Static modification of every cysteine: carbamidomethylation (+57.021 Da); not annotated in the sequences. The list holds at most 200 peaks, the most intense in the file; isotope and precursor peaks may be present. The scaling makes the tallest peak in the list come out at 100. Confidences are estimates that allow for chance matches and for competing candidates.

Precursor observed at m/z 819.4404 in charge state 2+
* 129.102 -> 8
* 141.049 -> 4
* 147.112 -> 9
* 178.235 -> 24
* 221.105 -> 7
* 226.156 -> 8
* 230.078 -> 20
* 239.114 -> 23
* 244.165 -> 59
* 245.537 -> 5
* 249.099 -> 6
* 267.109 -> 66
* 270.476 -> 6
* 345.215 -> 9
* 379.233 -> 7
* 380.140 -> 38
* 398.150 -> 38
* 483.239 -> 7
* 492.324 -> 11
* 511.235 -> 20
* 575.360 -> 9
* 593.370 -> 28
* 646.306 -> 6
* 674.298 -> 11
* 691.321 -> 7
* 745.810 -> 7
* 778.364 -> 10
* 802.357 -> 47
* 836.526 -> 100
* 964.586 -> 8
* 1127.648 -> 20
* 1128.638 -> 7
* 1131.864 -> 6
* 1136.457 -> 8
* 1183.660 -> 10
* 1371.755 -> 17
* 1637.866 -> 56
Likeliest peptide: HEMIYQPPALLTPK
Probability correct: 99%
Mods: none
Molecular formula: C76H120N18O20S
Intensity explained: 79%
Cleavages seen: 8 of 13
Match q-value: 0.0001
Neutral mass: 1636.866 Da
Fragment ions: 147.11 [y1], 244.17 [y2], 345.22 [y3], 836.53 [y8], 964.59 [y9], 1127.65 [y10], 267.11 [b2], 398.15 [b3], 511.24 [b4], 674.30 [b5], 802.36 [b6], 129.10 [y1-18], 226.16 [y2-18], 249.10 [b2-18], 380.14 [b3-18], 239.11 [a2], 483.24 [a4], 646.31 [a5], 1637.87 [precursor], 379.23 [internal-PPAL], 593.37 [internal-PPALLT]

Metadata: The study's record names Spodoptera frugiperda and Trichoplusia ni. Digestion protease: trypsin. The software merged each recognised isotope cluster into one peak at charge 1.